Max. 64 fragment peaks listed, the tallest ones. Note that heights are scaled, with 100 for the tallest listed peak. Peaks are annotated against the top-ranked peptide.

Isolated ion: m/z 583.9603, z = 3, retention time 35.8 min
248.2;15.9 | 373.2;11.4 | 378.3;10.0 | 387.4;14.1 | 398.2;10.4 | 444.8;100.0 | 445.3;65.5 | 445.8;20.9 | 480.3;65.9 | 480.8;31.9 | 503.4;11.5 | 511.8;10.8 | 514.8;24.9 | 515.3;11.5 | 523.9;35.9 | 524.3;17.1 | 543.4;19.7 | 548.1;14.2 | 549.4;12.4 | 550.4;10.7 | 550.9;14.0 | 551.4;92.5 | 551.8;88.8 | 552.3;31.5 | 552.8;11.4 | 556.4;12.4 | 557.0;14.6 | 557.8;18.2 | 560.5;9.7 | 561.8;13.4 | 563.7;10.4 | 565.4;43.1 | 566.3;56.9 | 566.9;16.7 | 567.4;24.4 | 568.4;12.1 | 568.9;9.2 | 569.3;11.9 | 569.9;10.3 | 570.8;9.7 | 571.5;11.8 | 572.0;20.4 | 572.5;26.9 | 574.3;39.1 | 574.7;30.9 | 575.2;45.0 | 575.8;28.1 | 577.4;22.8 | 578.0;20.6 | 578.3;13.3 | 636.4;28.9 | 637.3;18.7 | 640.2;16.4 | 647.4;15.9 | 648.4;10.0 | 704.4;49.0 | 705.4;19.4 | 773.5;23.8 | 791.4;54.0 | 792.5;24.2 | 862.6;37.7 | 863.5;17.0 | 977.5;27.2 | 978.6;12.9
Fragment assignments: 387.4 b5 2+ or y9-H2O 2+, 444.8 b6 2+, 503.4 y5, 514.8 b8-H2O 2+, 523.9 b8 2+, 549.4 b3, 557.8 y12 2+, 636.4 b4, 647.4 y7, 704.4 y8, 705.4 y8 M+1, 773.5 b5, 791.4 y9, 792.5 y9 M+1, 862.6 y10, 863.5 y10 M+1, 977.5 y11, 978.6 y11 M+1
Top candidate: [TMT6plex]-TFASHN[Deamidated]ASGGSSAGLR
Reliability: confident, 98%
Mods: a TMT 6/10/11-plex tag on the N-terminus and deamidation on N6
Calculated mass: 1748.8645 Da
Mass error: -3.1 ppm
Bond coverage: 8 of 15
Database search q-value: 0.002
Order not shown by the fragments: T1-A3, G10-S11, S12-R16

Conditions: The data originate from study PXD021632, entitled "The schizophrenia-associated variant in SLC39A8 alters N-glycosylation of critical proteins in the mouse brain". The sample was sourced from Mus musculus. The study asks whether the schizophrenia-associated A391T variant of the manganese transporter SLC39A8 changes protein N-glycosylation in the brain, using homozygous knock-in mice compared with wild type. Cortex N-glycopeptides from several mice were enriched, TMT-labelled, pooled and fractionated by high-pH reversed phase. These runs are fractions of one multiplexed pool. Sample conditions: material: cerebral cortex; time: adult; extract: N-glycopeptides (HILIC and multi-lectin enrichment, PNGase F deglycosylated); fraction: 13. The digest was prepared with trypsin. Instrument = Orbitrap Fusion Lumos; fragmentation = CID. Fragment tolerance: 0.5 m/z.